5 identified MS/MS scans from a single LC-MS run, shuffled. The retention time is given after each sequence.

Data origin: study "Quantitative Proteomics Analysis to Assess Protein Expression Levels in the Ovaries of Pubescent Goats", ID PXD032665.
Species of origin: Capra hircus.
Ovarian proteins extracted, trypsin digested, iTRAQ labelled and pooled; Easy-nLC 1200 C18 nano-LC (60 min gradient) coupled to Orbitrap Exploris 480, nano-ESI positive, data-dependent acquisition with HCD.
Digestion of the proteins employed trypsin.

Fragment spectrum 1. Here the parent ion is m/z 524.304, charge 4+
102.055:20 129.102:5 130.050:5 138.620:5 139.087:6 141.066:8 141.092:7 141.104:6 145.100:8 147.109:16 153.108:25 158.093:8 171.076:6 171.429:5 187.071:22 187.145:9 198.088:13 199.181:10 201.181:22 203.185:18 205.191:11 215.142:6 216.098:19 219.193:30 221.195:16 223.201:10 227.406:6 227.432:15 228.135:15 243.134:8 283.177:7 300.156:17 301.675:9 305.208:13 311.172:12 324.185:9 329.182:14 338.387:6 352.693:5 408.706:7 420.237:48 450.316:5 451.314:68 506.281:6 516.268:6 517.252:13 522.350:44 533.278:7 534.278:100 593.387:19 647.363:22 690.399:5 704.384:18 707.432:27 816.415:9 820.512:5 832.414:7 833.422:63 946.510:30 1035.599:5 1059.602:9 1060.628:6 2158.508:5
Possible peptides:
1. (itraq8)-N(deam)NLGELINTLNAAK(itraq8), probability 95%
Peaks accounted for:
102.055 immonium E
187.071 int. GE
243.134 int. EL
305.208 tag ion
329.182 int. INT
420.237 b1
451.314 y1
506.281 a2
516.268 b2-H2O
517.252 b2-NH3
522.350 y2
534.278 b2
593.387 y3
647.363 b3
690.399 y4-NH3
704.384 b4
707.432 y4
820.512 y5
833.422 b5
946.510 b6
1035.599 y7
1059.602 b7
RT: 54.7 min

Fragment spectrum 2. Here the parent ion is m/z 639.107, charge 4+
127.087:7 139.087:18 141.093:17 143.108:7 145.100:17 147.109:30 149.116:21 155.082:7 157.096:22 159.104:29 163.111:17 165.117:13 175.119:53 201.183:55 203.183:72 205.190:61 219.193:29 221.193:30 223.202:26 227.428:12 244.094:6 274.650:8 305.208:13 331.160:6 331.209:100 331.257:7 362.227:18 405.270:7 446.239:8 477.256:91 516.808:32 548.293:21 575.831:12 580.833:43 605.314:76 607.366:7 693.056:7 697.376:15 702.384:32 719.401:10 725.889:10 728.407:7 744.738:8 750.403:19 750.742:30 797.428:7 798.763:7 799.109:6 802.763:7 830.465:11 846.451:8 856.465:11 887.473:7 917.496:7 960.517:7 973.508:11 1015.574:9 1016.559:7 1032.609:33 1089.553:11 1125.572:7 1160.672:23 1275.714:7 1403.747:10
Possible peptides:
1. (itraq8)-GDAGP(ox)K(itraq8)GADGAPGK(itraq8)DGVR, probability 90%
Peaks accounted for:
127.087 int. PG-CO
155.082 int. PG
157.096 int. GV
175.119 y1
244.094 int. DAG
331.209 y3
362.227 b1
446.239 y4
477.256 b2
516.808 y7++
548.293 b3
575.831 b6++
580.833 y9++
605.314 b4
693.056 y16+++
697.376 b9++
702.384 y12++
725.889 b10++
1015.574 y7-NH3
1032.609 y7
1160.672 y9
1275.714 y10
1403.747 y12
RT: 22.2 min

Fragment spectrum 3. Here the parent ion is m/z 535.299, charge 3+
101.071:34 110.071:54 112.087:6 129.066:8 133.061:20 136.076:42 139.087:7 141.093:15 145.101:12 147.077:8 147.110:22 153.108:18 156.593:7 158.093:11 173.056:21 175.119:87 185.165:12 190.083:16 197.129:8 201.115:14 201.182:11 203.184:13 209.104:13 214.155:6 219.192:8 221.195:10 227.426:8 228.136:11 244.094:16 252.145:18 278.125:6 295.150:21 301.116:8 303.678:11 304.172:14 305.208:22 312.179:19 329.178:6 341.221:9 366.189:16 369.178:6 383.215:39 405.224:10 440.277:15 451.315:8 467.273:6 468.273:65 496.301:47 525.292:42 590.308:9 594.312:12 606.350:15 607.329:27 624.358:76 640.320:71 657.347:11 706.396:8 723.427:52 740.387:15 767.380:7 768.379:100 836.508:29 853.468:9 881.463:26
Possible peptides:
1. (itraq8)-YGN(deam)QLVQLAHR, probability 99%
Peaks accounted for:
101.071 immonium Q
110.071 immonium H
112.087 immonium R-NH3
136.076 immonium Y
156.593 y2++
158.093 y1-NH3
173.056 int. GN(deam)
175.119 y1
209.104 int. AH
228.136 int. VQ
244.094 int. N(deam)Q
295.150 y2-NH3
301.116 int. GN(deam)Q
304.172 y5-NH3++
312.179 y2
341.221 int. QLV
366.189 y3-NH3
383.215 y3
440.277 a1
468.273 b1
496.301 y4
525.292 b2
607.329 y5-NH3
624.358 y5
640.320 b3
706.396 y6-NH3
723.427 y6
740.387 a4
768.379 b4
836.508 y7
853.468 a5
881.463 b5
RT: 35.5 min

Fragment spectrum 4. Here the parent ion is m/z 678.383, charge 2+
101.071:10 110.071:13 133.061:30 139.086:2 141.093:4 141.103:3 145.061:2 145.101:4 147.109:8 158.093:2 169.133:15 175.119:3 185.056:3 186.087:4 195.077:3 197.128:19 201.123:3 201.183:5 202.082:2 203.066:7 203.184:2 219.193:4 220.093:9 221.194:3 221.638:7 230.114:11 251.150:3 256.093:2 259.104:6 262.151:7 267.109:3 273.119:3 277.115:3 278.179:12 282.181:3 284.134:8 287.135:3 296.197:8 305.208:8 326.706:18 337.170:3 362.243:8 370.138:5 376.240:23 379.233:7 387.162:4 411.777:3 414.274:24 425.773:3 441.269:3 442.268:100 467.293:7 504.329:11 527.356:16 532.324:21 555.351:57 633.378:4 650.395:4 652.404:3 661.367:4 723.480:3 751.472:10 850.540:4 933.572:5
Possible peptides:
1. (itraq8)-HIPVVTQGSN, probability 99%
Peaks accounted for:
101.071 immonium Q
110.071 immonium H
133.061 y1
145.061 int. GS
158.093 int. QG-CO
169.133 int. PV-CO
186.087 int. QG
197.128 int. PV
201.123 int. VT
202.082 y2-H2O
203.066 y2-NH3
220.093 y2
230.114 int. TQ
259.104 y3-H2O
273.119 int. QGS
277.115 y3
287.135 int. TQG
296.197 int. PVV
305.208 tag ion
387.162 y4-H2O
414.274 a1
425.773 b5++
442.268 b1
467.293 b6-H2O++
527.356 a2
555.351 b2
652.404 b3
723.480 a4
751.472 b4
850.540 b5
933.572 b6-H2O
RT: 31.6 min

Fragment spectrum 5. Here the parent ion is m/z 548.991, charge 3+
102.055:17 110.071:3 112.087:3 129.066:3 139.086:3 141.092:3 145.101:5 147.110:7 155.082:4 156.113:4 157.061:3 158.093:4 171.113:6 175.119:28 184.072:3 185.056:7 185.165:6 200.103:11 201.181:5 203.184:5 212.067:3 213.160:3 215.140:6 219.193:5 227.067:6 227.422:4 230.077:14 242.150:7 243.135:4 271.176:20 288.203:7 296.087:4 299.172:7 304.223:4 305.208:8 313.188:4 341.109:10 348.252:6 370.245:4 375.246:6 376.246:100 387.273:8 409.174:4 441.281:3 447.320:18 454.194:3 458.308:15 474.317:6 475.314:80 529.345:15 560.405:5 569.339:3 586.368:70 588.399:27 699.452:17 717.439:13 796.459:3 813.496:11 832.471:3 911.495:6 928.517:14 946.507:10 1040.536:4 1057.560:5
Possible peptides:
1. (itraq8)-AVLEN(deam)NLGAAVLR, probability 98%
Peaks accounted for:
102.055 immonium E
112.087 immonium R-NH3
129.066 int. GA
158.093 y1-NH3
171.113 int. LG
175.119 y1
185.165 int. VL-CO
200.103 int. GAA
213.160 int. VL
215.140 int. LE-CO
230.077 int. N(deam)N
242.150 int. LGA
243.135 int. LE
271.176 y2-NH3
288.203 y2
299.172 int. GAAV
313.188 int. LGAA
348.252 a1
370.245 y3-NH3
376.246 b1
387.273 y3
441.281 y4-NH3
447.320 a2
458.308 y4
475.314 b2
529.345 y5
560.405 a3
569.339 y6-NH3
586.368 y6
588.399 b3
699.452 y7
717.439 b4
796.459 y8-NH3
813.496 y8
832.471 b5
911.495 y9-NH3
928.517 y9
946.507 b6
1040.536 y10-NH3
1057.560 y10
RT: 47.0 min